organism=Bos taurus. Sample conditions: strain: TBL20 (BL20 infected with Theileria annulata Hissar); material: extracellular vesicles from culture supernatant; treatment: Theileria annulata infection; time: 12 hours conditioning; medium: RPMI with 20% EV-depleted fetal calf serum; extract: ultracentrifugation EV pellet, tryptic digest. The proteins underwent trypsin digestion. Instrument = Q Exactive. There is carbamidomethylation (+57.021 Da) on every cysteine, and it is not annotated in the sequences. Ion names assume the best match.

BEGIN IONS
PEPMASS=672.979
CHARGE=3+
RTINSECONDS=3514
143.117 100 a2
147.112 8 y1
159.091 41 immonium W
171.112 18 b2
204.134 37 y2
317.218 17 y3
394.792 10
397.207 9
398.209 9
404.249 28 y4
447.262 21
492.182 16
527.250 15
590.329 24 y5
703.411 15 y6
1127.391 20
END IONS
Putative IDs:
1. GIQGDAHFDDEELWSLGK (90%)
Elemental formula: C89H129N23O31
Calculated monoisotopic mass: 2015.9225 Da
Intensity explained: 74%
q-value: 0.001
From protein: Matrix metalloproteinase-9 (MMP9, P52176)
Residues: 197-214
Organism: Bos taurus
Measured neutral mass: 2015.915 Da